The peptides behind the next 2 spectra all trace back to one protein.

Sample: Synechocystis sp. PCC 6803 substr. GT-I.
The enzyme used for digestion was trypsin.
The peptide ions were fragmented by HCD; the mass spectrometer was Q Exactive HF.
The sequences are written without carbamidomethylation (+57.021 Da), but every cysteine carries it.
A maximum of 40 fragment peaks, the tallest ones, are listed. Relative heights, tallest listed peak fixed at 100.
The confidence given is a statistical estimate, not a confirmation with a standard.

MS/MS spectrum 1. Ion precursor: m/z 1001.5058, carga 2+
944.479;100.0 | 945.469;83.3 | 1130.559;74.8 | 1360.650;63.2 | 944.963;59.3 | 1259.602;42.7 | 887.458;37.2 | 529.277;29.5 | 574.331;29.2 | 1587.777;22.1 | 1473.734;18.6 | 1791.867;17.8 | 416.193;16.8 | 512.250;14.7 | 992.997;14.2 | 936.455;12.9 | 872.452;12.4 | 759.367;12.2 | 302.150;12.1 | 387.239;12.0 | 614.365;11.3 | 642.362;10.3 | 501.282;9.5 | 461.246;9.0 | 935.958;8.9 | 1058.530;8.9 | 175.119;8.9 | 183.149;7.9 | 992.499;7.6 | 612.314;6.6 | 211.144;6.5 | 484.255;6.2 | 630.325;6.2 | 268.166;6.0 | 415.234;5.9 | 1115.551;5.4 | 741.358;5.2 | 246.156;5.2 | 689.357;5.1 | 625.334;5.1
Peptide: IPGFNLTEWGPTDLSQAR [99%]
Labelled peaks: 175.119 y1 | 183.149 a2 | 211.144 b2 | 246.156 y2 | 268.166 b3 | 302.150 internal PGF | 387.239 a4 | 415.234 b4 | 416.193 internal PGFN | 461.246 y4 | 501.282 a5 | 512.250 b5-NH3 | 529.277 b5 | 574.331 y5 | 614.365 a6 | 625.334 b6-NH3 | 630.325 internal PGFNLT | 642.362 b6 | 689.357 y6 | 872.452 b8 | 887.458 y8 | 935.958 y17-H2O(2+) | 936.455 y17-NH3(2+) | 944.479 y9 | 944.963 y17(2+) | 945.469 y17(2+) isotope | 992.499 prec-H2O(2+) | 992.997 prec-NH3(2+) | 1058.530 b9 | 1115.551 b10 | 1130.559 y10 | 1259.602 y11 | 1360.650 y12 | 1473.734 y13 | 1587.777 y14 | 1791.867 y16

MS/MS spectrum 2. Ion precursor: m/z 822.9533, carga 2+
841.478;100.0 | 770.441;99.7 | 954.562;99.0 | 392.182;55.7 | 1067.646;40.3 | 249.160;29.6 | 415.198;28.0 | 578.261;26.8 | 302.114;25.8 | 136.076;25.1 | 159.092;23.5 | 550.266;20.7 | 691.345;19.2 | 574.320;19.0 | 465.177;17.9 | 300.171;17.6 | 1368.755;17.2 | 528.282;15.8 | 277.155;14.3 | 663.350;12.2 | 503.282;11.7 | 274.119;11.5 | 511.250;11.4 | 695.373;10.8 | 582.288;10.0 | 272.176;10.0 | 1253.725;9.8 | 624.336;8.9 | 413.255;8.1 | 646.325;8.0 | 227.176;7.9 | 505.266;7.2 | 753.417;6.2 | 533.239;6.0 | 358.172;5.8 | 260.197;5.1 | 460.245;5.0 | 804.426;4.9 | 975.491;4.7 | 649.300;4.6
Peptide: LYDWLIAPVANELK [99%]
Labelled peaks: 136.076 immonium Y | 159.092 immonium W | 227.176 internal LI | 249.160 a2 | 260.197 y2 | 272.176 internal WL-CO | 274.119 internal DW-CO | 277.155 b2 | 300.171 internal WL | 302.114 internal DW | 392.182 b3 | 413.255 internal WLI | 415.198 internal DWL | 465.177 internal YDW | 503.282 y4 | 511.250 internal PVANE | 528.282 internal DWLI | 550.266 a4 | 574.320 y5 | 578.261 b4 | 624.336 internal PVANEL | 663.350 a5 | 691.345 b5 | 753.417 y7-NH3 | 770.441 y7 | 804.426 b6 | 841.478 y8 | 954.562 y9 | 1067.646 y10 | 1253.725 y11 | 1368.755 y12

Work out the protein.
Slr0380 protein (slr0380, Q55594).

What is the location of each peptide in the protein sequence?
LYDWLIAPVANELK (171-184), IPGFNLTEWGPTDLSQAR (223-240).

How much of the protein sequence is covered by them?
32 of 459 residues; coverage 7%.